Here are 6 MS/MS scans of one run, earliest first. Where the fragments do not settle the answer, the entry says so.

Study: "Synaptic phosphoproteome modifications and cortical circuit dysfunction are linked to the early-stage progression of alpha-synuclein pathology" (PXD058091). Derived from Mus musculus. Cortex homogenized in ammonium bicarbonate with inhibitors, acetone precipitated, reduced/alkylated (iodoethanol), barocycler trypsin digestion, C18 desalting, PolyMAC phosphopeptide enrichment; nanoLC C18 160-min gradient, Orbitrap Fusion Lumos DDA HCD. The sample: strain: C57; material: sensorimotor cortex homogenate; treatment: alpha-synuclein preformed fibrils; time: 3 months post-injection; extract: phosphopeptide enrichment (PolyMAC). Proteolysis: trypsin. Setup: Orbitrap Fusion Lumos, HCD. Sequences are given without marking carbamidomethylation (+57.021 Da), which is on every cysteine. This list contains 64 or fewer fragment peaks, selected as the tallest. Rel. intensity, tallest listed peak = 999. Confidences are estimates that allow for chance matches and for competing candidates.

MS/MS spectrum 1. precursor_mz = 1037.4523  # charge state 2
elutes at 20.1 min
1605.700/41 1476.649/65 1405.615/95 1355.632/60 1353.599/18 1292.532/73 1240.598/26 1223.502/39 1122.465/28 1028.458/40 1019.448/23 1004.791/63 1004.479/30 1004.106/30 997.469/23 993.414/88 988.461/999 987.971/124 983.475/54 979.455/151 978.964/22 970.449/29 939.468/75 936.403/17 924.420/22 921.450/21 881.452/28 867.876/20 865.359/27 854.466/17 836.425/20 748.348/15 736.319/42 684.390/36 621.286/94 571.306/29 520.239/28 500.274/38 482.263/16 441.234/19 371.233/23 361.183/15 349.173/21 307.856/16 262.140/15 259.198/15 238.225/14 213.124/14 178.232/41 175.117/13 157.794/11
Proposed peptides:
  KLEEALS(+79.97)TEGAEDTGNSDK: 90%
  KLEEALST(+79.97)EGAEDTGNSDK: 5%
Labelled peaks (first sequence):
y2	262.140
y3	349.173
y5	520.239
y6	621.286
y7	736.319
y8	865.359
y9	936.403
y10	993.414
y11	1122.465
y12	1223.502
b3	371.233
b4	500.274
b5	571.306
b6	684.390
y13-H3PO4	1292.532
y14-H3PO4	1405.615
y15-H3PO4	1476.649
y16-H3PO4	1605.700
y17-H3PO4++	867.876
y18-H3PO4++	924.420
b4-H2O	482.263
b8-H3PO4	854.466
b12-H3PO4	1240.598
b13-H3PO4	1355.632
prec-H3PO4++	988.461
prec-H2O++	1028.458

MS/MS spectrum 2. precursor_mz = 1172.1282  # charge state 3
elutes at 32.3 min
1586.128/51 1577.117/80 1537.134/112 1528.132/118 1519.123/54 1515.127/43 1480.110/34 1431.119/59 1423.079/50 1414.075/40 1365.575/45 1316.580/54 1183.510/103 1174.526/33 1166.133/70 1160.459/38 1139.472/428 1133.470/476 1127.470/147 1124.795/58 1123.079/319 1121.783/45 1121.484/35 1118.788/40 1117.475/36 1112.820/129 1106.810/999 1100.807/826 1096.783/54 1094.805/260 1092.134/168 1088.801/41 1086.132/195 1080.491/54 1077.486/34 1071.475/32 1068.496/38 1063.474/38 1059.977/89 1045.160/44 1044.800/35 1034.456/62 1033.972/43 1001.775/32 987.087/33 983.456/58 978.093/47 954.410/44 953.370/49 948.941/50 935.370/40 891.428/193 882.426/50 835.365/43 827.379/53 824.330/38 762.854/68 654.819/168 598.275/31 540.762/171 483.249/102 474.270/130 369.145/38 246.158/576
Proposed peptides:
  EGEAAGGDHETES(+79.97)TS(+79.97)DKETDIDDRYGDLDAR: 75%
  EGEAAGGDHET(+79.97)ESTS(+79.97)DKETDIDDRYGDLDAR: 15%
  EGEAAGGDHETES(+79.97)T(+79.97)SDKETDIDDRYGDLDAR: 5%
Labelled peaks (first sequence):
y2	246.158
y4	474.270
y8++	483.249
y9++	540.762
y10++	598.275
y11++	654.819
y13++	762.854
y14++	827.379
y15++	891.428
y16++	948.941
b9	824.330
b10	953.370
y15-H2O++	882.426
y17-H3PO4++	983.456
y18-H3PO4++	1033.972
y19-H3PO4++	1117.475
y23-H3PO4++	1365.575
y24-H3PO4++	1423.079
y26-H3PO4++	1480.110
b4-H2O	369.145
b29-H3PO4++	1586.128
prec-H3PO4+++	1139.472
prec-H2O+++	1166.133

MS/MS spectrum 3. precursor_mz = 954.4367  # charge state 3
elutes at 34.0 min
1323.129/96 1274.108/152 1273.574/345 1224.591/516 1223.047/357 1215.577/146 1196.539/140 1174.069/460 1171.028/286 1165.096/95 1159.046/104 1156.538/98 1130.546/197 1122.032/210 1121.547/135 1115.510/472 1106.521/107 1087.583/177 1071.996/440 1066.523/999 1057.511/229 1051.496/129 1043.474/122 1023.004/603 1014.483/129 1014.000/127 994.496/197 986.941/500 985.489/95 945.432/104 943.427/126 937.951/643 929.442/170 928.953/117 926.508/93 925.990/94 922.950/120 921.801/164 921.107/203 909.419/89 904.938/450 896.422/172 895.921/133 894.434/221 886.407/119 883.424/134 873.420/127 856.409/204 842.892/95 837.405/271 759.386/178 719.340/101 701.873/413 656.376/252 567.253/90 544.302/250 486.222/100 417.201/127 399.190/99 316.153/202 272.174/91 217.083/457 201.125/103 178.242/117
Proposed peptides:
  SEVTSQSGLSNSS(+79.97)DSLDSSTRPPSVTR: 70%
  SEVTSQSGLSNS(+79.97)SDSLDSSTRPPSVTR: 30%
Labelled peaks (first sequence):
y6	656.376
y10	1087.583
y10++	544.302
y13++	701.873
y14++	759.386
y15++	842.892
y16++	886.407
y17++	943.427
y18++	986.941
y19++	1043.474
y20++	1071.996
y21++	1115.510
y23++	1223.047
y24++	1273.574
y25++	1323.129
b2	217.083
b3	316.153
b4	417.201
y16-H3PO4++	837.405
y17-H3PO4++	894.434
y18-H3PO4++	937.951
y19-H3PO4++	994.496
y20-H3PO4++	1023.004
y21-H3PO4++	1066.523
y21-H2O++	1106.521
y22-H3PO4++	1130.546
y22-NH3++	1171.028
y23-H3PO4++	1174.069
y24-H3PO4++	1224.591
b4-H2O	399.190
b5-H2O	486.222
int(VT)	201.125

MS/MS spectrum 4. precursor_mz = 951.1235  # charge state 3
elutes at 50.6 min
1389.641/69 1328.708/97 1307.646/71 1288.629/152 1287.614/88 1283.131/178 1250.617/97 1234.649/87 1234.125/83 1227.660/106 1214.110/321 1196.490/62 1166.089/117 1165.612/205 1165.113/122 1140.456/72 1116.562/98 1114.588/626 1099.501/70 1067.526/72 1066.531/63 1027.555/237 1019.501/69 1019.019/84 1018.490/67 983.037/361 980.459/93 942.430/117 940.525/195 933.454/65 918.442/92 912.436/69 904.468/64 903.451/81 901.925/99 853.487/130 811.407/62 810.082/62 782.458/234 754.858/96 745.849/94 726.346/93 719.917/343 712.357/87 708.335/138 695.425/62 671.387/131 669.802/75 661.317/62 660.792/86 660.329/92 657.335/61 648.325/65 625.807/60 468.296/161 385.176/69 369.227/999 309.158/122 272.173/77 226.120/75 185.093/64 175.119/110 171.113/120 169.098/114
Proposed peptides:
  AVSS(+79.97)PPTS(+79.97)PRPGSAATISSSASNIVPPR: 85%
  AVS(+79.97)SPPTS(+79.97)PRPGSAATISSSASNIVPPR: 10%
Labelled peaks (first sequence):
y1	175.119
y2	272.173
y3	369.227
y4	468.296
y6	695.425
y7	782.458
y8	853.487
y9	940.525
y10	1027.555
y11	1114.588
y12	1227.660
y13	1328.708
y20++	983.037
y21++	1066.531
y24++	1214.110
b2	171.113
b10	1140.456
y24-H3PO4++	1165.113
y24-H3PO4++ 13C	1165.612

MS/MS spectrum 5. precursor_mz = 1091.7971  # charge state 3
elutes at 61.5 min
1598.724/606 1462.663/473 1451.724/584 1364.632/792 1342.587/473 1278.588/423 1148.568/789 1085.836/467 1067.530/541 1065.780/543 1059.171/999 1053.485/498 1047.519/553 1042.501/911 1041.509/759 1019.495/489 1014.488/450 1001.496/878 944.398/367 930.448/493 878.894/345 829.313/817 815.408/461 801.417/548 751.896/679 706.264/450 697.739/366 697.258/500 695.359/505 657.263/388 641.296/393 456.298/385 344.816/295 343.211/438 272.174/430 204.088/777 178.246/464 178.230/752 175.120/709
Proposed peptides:
  RTDS(+79.97)THSSNESEYTFSSEFAETEDIAPR: 20%
  RTDSTHS(+79.97)SNESEYTFSSEFAETEDIAPR: 20%
  RTDSTHSS(+79.97)NESEYTFSSEFAETEDIAPR: 20%
  RTDSTHSSNES(+79.97)EYTFSSEFAETEDIAPR: 10%
Labelled peaks (first sequence):
y1	175.120
y2	272.174
y3	343.211
y4	456.298
y7	801.417
y8	930.448
y9	1001.496
y10	1148.568
y12	1364.632
y14	1598.724
b12++	706.264
b12-H3PO4++	657.263
b12-H2O++	697.258
b12-NH3++	697.739
b14-H2O++	829.313

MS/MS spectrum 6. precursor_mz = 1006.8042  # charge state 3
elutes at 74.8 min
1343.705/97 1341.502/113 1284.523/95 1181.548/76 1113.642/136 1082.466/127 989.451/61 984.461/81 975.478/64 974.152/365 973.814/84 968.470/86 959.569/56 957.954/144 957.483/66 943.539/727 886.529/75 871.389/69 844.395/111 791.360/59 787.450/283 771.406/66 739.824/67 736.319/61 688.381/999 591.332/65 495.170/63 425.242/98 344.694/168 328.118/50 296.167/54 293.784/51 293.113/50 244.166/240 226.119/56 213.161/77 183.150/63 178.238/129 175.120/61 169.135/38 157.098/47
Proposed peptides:
  SQRIS(+79.97)DSDISDYEVDDGIGVVPPVGYR: 35%
  SQRISDS(+79.97)DISDYEVDDGIGVVPPVGYR: 30%
  S(+79.97)QRISDSDISDYEVDDGIGVVPPVGYR: 25%
Labelled peaks (first sequence):
y1	175.120
y5	591.332
y5++	296.167
y6	688.381
y6++	344.694
y7	787.450
y8	886.529
y9	943.539
y11	1113.642
y13	1343.705
b9	1082.466
b11	1284.523
b8-H3PO4	871.389
b13-H3PO4++	739.824
b18-H3PO4++	989.451
prec-H3PO4+++	974.152
int(GV)	157.098
int(YE)	293.113